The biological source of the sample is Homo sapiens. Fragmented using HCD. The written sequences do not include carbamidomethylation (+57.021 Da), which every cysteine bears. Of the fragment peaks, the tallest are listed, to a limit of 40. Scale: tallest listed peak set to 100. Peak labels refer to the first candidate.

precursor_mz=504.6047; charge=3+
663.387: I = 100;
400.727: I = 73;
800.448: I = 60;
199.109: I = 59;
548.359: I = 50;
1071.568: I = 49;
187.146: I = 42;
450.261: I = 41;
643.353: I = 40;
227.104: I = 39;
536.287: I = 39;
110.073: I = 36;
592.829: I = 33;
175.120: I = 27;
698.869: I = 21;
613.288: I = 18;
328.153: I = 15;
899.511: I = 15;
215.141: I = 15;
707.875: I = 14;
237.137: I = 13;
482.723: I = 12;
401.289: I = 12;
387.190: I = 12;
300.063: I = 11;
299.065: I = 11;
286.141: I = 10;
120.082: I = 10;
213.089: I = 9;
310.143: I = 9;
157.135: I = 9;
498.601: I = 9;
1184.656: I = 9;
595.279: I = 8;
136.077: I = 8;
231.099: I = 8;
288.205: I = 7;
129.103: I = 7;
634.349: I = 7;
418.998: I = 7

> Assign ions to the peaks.
175.120 = y1 +R, 288.205 = y2 +L, 401.289 = y3 +L, 548.359 = y4 +F, 663.387 = y5 +D, 800.448 = y6 +H, 400.727 = y6(2+), 899.511 = y7 +V, 450.261 = y7(2+), 1071.568 = y9 +GD, 536.287 = y9(2+), 1184.656 = y10 +L, 592.829 = y10(2+), 643.353 = y11(2+) +T, 707.875 = y12(2+) +E, 227.104 = b2 +PE, 328.153 = b3 +T, 613.288 = b6 +LGD, 482.723 = b9(2+) +VHD, 634.349 = y11-H2O(2+), 698.869 = y12-H2O(2+), 310.143 = b3-H2O, 595.279 = b6-H2O, 199.109 = a2, 498.601 = parent-H2O(3+), 187.146 = internal TL-CO, 213.089 = internal ET-H2O, 215.141 = internal TL, 231.099 = internal ET, 237.137 = internal VH, 286.141 = internal LGD, 387.190 = internal TLGD, 110.073 = immonium H, 120.082 = immonium F

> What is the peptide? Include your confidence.
PETLGDVHDFLLR, probability 99%

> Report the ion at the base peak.
The identity of the m/z 663.387 peak is y5: the last 5 residues (DFLLR), charge 1+.

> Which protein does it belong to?
Ferrochelatase, mitochondrial (FECH, P22830), residues 79 to 91.